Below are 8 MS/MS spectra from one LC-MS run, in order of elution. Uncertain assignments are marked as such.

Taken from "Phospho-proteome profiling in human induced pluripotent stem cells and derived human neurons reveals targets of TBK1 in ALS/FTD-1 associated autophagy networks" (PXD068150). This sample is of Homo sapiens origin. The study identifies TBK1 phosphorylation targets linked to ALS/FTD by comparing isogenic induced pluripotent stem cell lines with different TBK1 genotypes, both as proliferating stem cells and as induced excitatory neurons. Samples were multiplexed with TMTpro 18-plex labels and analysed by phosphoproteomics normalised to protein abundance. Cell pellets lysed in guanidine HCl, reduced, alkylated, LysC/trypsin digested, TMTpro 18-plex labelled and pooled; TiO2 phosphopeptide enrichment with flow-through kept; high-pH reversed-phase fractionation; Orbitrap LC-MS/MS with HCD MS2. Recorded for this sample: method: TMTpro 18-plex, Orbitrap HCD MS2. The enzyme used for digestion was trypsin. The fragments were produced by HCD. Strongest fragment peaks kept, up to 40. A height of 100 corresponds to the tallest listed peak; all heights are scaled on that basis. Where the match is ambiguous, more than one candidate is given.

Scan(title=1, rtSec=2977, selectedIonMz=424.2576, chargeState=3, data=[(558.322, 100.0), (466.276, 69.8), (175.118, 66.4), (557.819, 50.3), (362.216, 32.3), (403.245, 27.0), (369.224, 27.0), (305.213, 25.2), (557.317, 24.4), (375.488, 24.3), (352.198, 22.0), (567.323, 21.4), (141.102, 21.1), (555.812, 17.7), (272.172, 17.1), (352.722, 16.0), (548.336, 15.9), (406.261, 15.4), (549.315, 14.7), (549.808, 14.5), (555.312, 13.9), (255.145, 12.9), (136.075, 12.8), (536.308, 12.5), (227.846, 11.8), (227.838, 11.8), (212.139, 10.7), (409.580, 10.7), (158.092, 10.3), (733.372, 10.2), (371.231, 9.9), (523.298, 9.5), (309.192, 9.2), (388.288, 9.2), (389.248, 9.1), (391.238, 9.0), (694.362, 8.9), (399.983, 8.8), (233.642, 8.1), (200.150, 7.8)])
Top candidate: [TMTpro]-KDRTPPPR (fairly confident); else K[TMTpro]DRTPPPR (doubtful)
Formula: C49[13C]7H96N16[15N]2O15 | Calculated monoisotopic mass: 1269.7478 Da | Error: +2.5 ppm
Fragment assignments under the best match: 175.118 = y1 +R, 272.172 = y2 +P, 369.224 = y3 +P, 466.276 = y4 +P, 233.642 = y4^2+, 567.323 = y5 +T, 362.216 = y6^2+ +R, 548.336 = b2 +[TMTpro]-KD, 352.722 = b3^2+ +R, 403.245 = b4^2+ +T, 158.092 = y1-NH3, 255.145 = y2-NH3, 352.198 = y3-NH3, 549.315 = y5-H2O, 305.213 = intact tag

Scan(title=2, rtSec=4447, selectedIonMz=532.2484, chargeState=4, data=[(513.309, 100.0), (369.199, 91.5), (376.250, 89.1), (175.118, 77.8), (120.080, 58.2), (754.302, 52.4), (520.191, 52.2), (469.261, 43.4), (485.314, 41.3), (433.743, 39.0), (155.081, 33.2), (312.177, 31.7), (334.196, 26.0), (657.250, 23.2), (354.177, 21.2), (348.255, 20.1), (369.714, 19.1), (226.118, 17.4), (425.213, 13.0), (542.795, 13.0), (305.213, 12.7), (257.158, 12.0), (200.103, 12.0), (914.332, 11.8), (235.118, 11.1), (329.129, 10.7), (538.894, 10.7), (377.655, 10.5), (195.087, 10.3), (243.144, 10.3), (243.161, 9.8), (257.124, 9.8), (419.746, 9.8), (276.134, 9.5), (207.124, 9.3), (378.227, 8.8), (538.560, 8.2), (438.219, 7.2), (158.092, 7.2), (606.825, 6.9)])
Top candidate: [TMTpro]-AHPGAQAFQC[Carbamidomethyl]PHC[Trioxidation]GHR (fairly confident)
Formula: C82[13C]7H133N29[15N]2O26S2 | Calculated monoisotopic mass: 2124.9655 Da | Error: -0.5 ppm
Fragment assignments: 175.118 = y1 +R, 312.177 = y2 +H, 369.199 = y3 +G, 520.191 = y4 +C[Trioxidation], 657.250 = y5 +H, 329.129 = y5^2+, 754.302 = y6 +P, 377.655 = y6^2+, 914.332 = y7 +C[Carbamidomethyl], 538.560 = y14^3+, 376.250 = b1 +[TMTpro]-A, 513.309 = b2 +H, 257.158 = b2^2+, 334.196 = b4^2+ +PG, 369.714 = b5^2+ +A, 433.743 = b6^2+ +Q, 469.261 = b7^2+ +A, 542.795 = b8^2+ +F, 606.825 = b9^2+ +Q, 158.092 = y1-NH3, 348.255 = a1, 485.314 = a2, 155.081 = int. PG, 195.087 = int. GH, 200.103 = int. AQ, 207.124 = int. HP-CO, 226.118 = int. PGA, 235.118 = int. HP, 257.124 = int. GAQ, 276.134 = int. FQ, 354.177 = int. PGAQ, 425.213 = int. PGAQA, 120.080 = imm(F), 305.213 = intact tag, 538.894 = y14^3+ M+1

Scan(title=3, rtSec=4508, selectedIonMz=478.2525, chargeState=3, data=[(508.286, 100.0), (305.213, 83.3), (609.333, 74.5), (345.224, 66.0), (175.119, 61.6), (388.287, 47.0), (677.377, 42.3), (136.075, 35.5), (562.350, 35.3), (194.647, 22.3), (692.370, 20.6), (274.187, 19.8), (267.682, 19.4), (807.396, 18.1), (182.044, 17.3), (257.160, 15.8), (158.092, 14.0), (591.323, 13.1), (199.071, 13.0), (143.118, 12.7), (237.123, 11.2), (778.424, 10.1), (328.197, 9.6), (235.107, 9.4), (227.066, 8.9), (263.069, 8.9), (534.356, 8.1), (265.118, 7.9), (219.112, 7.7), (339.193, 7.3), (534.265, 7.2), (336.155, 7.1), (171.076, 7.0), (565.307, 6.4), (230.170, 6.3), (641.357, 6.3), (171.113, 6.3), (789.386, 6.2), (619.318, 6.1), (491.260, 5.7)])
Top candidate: K[TMTpro]EDM[Oxidation]TYAVR (fairly confident); else [TMTpro]-KEDM[Oxidation]TYAVR (doubtful)
Formula: C55[13C]7H102N14[15N]2O20S | Calculated monoisotopic mass: 1431.7353 Da | Error: +0.3 ppm
Fragment assignments under the best match: 175.119 = y1 +R, 274.187 = y2 +V, 345.224 = y3 +A, 508.286 = y4 +Y, 609.333 = y5 +T, 562.350 = b2 +K[TMTpro]E, 677.377 = b3 +D, 339.193 = b3^2+, 158.092 = y1-NH3, 257.160 = y2-NH3, 328.197 = y3-NH3, 491.260 = y4-NH3, 591.323 = y5-H2O, 692.370 = y6-CH4SO, 807.396 = y7-CH4SO, 534.356 = a2, 143.118 = int. AV-CO, 171.113 = int. AV, 235.107 = int. YA, 237.123 = int. TY-CO, 263.069 = int. DM[Oxidation], 265.118 = int. TY, 336.155 = int. TYA, 136.075 = imm(Y), 305.213 = intact tag

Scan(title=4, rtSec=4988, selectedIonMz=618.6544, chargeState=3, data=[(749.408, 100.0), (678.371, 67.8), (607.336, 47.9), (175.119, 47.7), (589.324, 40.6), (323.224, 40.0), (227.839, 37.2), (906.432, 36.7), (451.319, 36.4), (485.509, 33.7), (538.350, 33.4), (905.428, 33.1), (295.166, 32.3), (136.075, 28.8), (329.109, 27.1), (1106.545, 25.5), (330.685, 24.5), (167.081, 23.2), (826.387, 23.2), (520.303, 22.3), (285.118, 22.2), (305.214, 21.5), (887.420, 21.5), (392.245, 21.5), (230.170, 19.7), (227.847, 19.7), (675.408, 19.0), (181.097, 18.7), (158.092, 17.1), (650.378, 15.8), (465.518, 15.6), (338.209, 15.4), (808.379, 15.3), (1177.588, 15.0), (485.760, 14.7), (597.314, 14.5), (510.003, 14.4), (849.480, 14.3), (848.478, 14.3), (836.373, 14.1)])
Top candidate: [TMTpro]-SQSAAVTPS[Dehydrated]STTSSTR (doubtful); else [TMTpro]-SQSAAVTPSS[Dehydrated]TTSSTR (doubtful); else [TMTpro]-SQSAAVTPSSTTS[Dehydrated]STR (doubtful); else [TMTpro]-SQSAAVTPSSTTSS[Dehydrated]TR (doubtful)
Fragment assignments under the best match: 175.119 = y1 +R, 808.379 = y8, 905.428 = y9 +P, 392.245 = b1 +[TMTpro]-S, 520.303 = b2 +Q, 607.336 = b3 +S, 678.371 = b4 +A, 749.408 = b5 +A, 848.478 = b6 +V, 158.092 = y1-NH3, 887.420 = y9-H2O, 589.324 = b3-H2O, 650.378 = a4, 167.081 = int. PS[Dehydrated], 305.214 = intact tag, 849.480 = b6 M+1, 906.432 = y9 M+1

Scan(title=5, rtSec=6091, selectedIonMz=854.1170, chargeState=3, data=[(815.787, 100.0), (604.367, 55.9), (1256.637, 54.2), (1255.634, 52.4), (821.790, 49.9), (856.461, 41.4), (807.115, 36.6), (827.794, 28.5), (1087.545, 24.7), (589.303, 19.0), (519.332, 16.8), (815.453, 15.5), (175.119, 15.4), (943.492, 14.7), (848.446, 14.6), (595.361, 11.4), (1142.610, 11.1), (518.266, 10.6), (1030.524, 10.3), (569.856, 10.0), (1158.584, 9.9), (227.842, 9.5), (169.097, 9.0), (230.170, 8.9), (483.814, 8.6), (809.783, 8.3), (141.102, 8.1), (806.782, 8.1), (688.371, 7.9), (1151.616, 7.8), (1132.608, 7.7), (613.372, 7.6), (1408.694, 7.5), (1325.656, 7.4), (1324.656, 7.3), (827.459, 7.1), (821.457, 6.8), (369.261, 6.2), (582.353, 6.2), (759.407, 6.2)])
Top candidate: [TMTpro]-K[TMTpro]AGTATS[Phospho]PAGSSPAVAGGTQR (confident)
Formula: C92[13C]14H181N28[15N]4O38P | Calculated monoisotopic mass: 2559.3303 Da | Error: -0.5 ppm
Fragment assignments: 175.119 = y1 +R, 518.266 = y5, 589.303 = y6 +A, 688.371 = y7 +V, 759.407 = y8 +A, 856.461 = y9 +P, 943.492 = y10 +S, 1030.524 = y11 +S, 1087.545 = y12 +G, 1158.584 = y13 +A, 1255.634 = y14 +P, 369.261 = b1^2+ +[TMTpro]-K[TMTpro], 483.814 = b4^2+ +AGT, 519.332 = b5^2+ +A, 569.856 = b6^2+ +T, 1324.656 = y15-H3PO4, 604.367 = b7-H3PO4^2+, 821.457 = parent-H3PO4^3+, 848.446 = parent-NH3^3+, 141.102 = int. PA-CO, 169.097 = int. PA, 1256.637 = y14 M+1, 1325.656 = y15-H3PO4 M+1

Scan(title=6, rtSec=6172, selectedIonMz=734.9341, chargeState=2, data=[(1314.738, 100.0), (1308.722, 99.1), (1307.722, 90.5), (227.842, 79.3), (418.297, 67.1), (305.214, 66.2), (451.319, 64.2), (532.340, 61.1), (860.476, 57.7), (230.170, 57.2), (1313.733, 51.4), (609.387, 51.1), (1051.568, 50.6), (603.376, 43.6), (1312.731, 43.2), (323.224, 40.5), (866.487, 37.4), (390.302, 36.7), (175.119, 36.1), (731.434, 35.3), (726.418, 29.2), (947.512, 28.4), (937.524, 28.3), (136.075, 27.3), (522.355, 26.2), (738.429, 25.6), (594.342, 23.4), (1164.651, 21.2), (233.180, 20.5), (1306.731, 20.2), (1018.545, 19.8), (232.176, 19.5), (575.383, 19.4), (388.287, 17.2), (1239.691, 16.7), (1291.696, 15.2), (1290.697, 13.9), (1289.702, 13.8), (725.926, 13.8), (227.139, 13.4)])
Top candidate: [TMTpro]-LNAQESAK[TMTpro] (confident)
Formula: C51[13C]14H111N13[15N]4O20 | Calculated monoisotopic mass: 1467.8542 Da | Error: -0.4 ppm
Fragment assignments: 451.319 = y1 +K[TMTpro], 522.355 = y2 +A, 609.387 = y3 +S, 738.429 = y4 +E, 866.487 = y5 +Q, 937.524 = y6 +A, 1051.568 = y7 +N, 418.297 = b1 +[TMTpro]-L, 532.340 = b2 +N, 603.376 = b3 +A, 731.434 = b4 +Q, 860.476 = b5 +E, 947.512 = b6 +S, 1018.545 = b7 +A, 390.302 = a1, 575.383 = a3, 725.926 = parent-H2O^2+, 726.418 = parent-NH3^2+, 305.214 = intact tag

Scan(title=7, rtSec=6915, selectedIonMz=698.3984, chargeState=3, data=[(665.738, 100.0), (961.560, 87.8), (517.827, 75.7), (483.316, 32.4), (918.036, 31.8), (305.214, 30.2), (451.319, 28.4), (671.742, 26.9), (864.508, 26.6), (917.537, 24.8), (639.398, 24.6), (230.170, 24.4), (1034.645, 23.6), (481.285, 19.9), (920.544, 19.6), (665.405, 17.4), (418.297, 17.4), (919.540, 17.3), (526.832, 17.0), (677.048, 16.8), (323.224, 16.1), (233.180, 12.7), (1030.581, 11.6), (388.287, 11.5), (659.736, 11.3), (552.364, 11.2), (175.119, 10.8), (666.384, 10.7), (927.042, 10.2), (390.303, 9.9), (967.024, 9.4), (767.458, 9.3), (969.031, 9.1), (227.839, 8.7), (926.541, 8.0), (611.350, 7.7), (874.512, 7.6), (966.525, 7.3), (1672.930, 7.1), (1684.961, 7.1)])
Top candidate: [TMTpro]-IK[TMTpro]DS[Phospho]PPQSTK[TMTpro] (confident)
Formula: C71[13C]21H157N16[15N]6O29P | Calculated monoisotopic mass: 2092.1751 Da | Error: -0.8 ppm
Fragment assignments: 451.319 = y1 +K[TMTpro], 552.364 = y2 +T, 639.398 = y3 +S, 767.458 = y4 +Q, 864.508 = y5 +P, 961.560 = y6 +P, 481.285 = y6^2+, 418.297 = b1 +[TMTpro]-I, 483.316 = b3^2+ +K[TMTpro]D, 1030.581 = y7-H3PO4, 1034.645 = b4-H3PO4, 517.827 = b4-H3PO4^2+, 390.303 = a1, 665.738 = parent-H3PO4^3+, 305.214 = intact tag

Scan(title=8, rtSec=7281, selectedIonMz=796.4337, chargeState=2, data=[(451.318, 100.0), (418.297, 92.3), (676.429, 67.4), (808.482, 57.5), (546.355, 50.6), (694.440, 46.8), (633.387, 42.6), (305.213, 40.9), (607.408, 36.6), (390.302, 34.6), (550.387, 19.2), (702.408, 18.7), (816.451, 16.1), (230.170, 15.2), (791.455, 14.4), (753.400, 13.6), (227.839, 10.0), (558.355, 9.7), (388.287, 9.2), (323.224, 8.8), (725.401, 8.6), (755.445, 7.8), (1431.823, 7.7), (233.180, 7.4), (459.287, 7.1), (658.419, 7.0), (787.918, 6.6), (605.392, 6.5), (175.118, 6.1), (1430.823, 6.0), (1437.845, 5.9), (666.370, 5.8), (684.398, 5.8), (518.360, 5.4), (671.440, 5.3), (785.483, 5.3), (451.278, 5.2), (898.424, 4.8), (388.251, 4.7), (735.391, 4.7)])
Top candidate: [TMTpro]-IQSC[Trioxidation]NSGVK[TMTpro] (fairly confident)
Formula: C53[13C]14H116N14[15N]4O23S | Calculated monoisotopic mass: 1590.8533 Da | Error: -0.3 ppm
Fragment assignments: 451.318 = y1 +K[TMTpro], 550.387 = y2 +V, 607.408 = y3 +G, 694.440 = y4 +S, 808.482 = y5 +N, 418.297 = b1 +[TMTpro]-I, 546.355 = b2 +Q, 633.387 = b3 +S, 898.424 = b5 +C[Trioxidation]N, 676.429 = y4-H2O, 791.455 = y5-NH3, 390.302 = a1, 518.360 = a2, 605.392 = a3, 787.918 = parent-NH3^2+, 305.213 = intact tag